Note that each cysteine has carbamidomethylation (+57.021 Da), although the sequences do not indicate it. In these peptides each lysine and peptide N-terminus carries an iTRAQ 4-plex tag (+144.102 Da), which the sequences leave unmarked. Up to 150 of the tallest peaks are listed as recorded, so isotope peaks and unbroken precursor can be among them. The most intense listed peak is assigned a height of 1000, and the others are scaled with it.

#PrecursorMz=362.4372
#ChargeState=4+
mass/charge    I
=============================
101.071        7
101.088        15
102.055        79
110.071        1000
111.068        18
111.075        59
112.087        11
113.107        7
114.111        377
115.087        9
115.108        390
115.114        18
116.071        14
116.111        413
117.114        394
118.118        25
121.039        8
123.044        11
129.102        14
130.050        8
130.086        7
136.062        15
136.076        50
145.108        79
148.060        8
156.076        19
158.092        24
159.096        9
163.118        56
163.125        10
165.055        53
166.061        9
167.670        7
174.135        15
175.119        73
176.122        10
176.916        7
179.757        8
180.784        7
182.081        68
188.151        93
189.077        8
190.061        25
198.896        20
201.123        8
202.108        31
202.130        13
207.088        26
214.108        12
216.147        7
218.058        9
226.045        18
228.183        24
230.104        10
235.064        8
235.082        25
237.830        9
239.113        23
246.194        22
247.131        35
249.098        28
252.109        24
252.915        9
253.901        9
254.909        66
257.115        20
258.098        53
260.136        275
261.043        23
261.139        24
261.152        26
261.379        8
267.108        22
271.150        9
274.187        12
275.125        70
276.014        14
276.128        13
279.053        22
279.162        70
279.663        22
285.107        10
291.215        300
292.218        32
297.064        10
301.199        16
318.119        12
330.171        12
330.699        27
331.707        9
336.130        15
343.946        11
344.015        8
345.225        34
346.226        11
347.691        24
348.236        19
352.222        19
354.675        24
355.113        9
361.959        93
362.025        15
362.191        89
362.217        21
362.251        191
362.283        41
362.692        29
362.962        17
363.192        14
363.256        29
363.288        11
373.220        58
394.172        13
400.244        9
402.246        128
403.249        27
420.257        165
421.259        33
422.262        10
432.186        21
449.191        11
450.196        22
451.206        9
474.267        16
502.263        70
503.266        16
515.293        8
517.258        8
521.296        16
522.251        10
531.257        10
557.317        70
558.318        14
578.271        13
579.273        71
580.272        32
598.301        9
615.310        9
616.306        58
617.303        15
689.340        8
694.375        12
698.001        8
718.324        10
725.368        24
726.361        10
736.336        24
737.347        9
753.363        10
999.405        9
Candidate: DLENHHHEK, 0.99
Modifications: only the fixed ones | Theoretical neutral mass: 1445.7255 Da | Explained intensity: 67% | Backbone bonds with an ion: 8 of 8 | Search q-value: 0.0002 | Protein's organism: Mus musculus | Neutral mass: 1445.720 Da | Residues whose order the peaks leave open: none
Fragment annotation:
110.071  imm(H)
116.111  tag reporter
117.114  tag reporter
115.108  tag reporter
114.111  tag reporter
291.215  y1
260.136  b1
420.257  y2
402.246  y2-H2O
102.055  imm(E)
145.108  tag ion
275.125  int. HH
502.263  b3
557.317  y3
279.162  y3²⁺
111.075  imm(H) M+1
616.306  b4
373.220  b2
247.131  int. HH-CO
345.225  a2
421.259  y2 M+1
292.218  y1 M+1
249.098  int. HE-H2O
403.249  y2-H2O M+1
118.118  tag reporter M+1
725.368  a5
252.109  int. NH
347.691  y4²⁺
261.139  b1 M+1
736.336  b5-NH3
239.113  int. HE-CO
267.108  int. HE
279.663  y3²⁺ M+1
115.114  tag reporter
503.266  b3 M+1
474.267  a3
558.318  y3 M+1
276.128  int. HH M+1
274.187  y1-NH3
694.375  y4
346.226  a2 M+1
753.363  b5
422.262  y2 M+2
598.301  b4-H2O

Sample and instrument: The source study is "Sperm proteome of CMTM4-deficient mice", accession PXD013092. The biological material was derived from Mus musculus. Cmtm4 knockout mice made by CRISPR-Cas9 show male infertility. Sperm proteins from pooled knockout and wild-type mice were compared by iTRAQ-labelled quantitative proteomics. The sample: material: sperm; itraq mix: Cmtm4 knockout and wild type. The enzyme used for digestion was trypsin. For these measurements the instrument was Q Exactive.